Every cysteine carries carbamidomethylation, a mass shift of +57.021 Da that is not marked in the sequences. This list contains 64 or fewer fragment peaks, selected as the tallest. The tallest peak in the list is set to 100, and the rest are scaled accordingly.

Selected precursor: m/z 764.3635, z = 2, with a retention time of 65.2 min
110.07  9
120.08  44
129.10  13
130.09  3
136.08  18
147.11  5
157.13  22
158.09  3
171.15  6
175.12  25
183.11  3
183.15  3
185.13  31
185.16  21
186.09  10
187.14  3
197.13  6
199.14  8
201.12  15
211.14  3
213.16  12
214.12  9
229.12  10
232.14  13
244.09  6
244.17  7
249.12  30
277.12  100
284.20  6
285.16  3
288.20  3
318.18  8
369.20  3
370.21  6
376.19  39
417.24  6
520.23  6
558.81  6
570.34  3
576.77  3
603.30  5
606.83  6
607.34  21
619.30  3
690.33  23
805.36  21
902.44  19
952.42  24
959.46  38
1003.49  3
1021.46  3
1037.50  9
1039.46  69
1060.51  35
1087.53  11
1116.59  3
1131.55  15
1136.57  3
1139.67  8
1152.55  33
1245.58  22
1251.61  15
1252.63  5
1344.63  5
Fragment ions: 175.12 [y1 +R] | 232.14 [y2 +G] | 369.20 [y3 +H] | 603.30 [y5 +SF] | 690.33 [y6 +S] | 805.36 [y7 +D] | 952.42 [y8 +F] | 1039.46 [y9 +S] | 520.23 [y9 2+] | 1152.55 [y10 +I] | 576.77 [y10 2+] | 1251.61 [y11 +V] | 277.12 [b2 +FE] | 376.19 [b3 +V] | 158.09 [y1-NH3] | 249.12 [a2] | 183.11 [int IS-H2O] | 185.16 [int VI-CO] | 201.12 [int IS] | 213.16 [int VI] | 229.12 [int EV] | 110.07 [Imm-H] | 120.08 [Imm-F]
Best hit: FEVISFDSSFHGR [secure, 99%]
Mods: none
Mass error: -1.9 ppm
Intensity explained: 57%
Protein: Acetylornithine aminotransferase (argD, P59318)
Protein positions: 145-157

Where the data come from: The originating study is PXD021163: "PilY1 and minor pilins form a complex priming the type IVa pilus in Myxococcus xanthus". Origin (species): Myxococcus xanthus DK 1622. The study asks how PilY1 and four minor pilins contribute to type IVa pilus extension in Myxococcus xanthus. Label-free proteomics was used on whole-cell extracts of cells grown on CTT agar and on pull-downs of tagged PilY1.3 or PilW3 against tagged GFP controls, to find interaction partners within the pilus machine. Conditions of this sample: strain: DK1622 derivative. Enzymatic digestion was performed using trypsin. Measured on Q Exactive.